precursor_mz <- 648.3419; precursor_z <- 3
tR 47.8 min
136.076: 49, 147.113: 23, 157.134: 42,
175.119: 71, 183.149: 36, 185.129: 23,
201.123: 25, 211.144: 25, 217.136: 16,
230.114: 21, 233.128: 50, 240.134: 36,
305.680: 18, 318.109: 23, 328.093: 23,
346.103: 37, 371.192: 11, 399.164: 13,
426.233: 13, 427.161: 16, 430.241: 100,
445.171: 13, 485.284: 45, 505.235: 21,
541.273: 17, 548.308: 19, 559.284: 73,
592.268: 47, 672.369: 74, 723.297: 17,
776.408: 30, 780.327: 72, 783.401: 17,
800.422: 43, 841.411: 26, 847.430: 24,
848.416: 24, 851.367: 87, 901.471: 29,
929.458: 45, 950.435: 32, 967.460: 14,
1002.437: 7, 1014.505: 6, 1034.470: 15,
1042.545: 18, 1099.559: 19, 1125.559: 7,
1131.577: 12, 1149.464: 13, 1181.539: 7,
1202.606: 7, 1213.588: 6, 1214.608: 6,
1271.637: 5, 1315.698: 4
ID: ALDTAKEAEITQIEPTGR (fairly confident, 90%)
Modifications: none | Elemental formula: C82H139N23O31 | Calculated monoisotopic mass: 1942.0007 Da | Mass error: +1.6 ppm | Matched intensity: 36% | Bonds covered: 8 of 17 | Observed mass: 1942.004 Da
Interpreted peaks:
136.076: 49 ?, 147.113: 23 ?, 157.134: 42 a2,
175.119: 71 y1, 183.149: 36 ?, 185.129: 23 b2,
201.123: 25 ?, 211.144: 25 ?, 217.136: 16 ?,
230.114: 21 ?, 233.128: 50 ?, 240.134: 36 ?,
305.680: 18 ?, 318.109: 23 ?, 328.093: 23 ?,
346.103: 37 ?, 371.192: 11 int QIE, 399.164: 13 ?,
426.233: 13 ?, 427.161: 16 ?, 430.241: 100 y4,
445.171: 13 ?, 485.284: 45 ?, 505.235: 21 ?,
541.273: 17 y5-H2O, 548.308: 19 ?, 559.284: 73 y5,
592.268: 47 ?, 672.369: 74 y6, 723.297: 17 ?,
776.408: 30 ?, 780.327: 72 ?, 783.401: 17 ?,
800.422: 43 b8, 841.411: 26 ?, 847.430: 24 b16-H2O 2+,
848.416: 24 ?, 851.367: 87 ?, 901.471: 29 y8,
929.458: 45 b9, 950.435: 32 ?, 967.460: 14 ?,
1002.437: 7 ?, 1014.505: 6 ?, 1034.470: 15 ?,
1042.545: 18 b10, 1099.559: 19 ?, 1125.559: 7 ?,
1131.577: 12 ?, 1149.464: 13 ?, 1181.539: 7 ?,
1202.606: 7 ?, 1213.588: 6 ?, 1214.608: 6 ?,
1271.637: 5 ?, 1315.698: 4 ?

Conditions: Material from Mus musculus was analysed. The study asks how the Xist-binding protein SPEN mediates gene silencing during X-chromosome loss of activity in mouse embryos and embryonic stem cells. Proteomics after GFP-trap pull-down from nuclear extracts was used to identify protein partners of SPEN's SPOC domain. Sample details: material: nuclear extract; extract: GFP-trap immunoprecipitate. Enzyme: trypsin. The mass spectrometer used was Q Exactive HF-X, with HCD as the fragmentation method.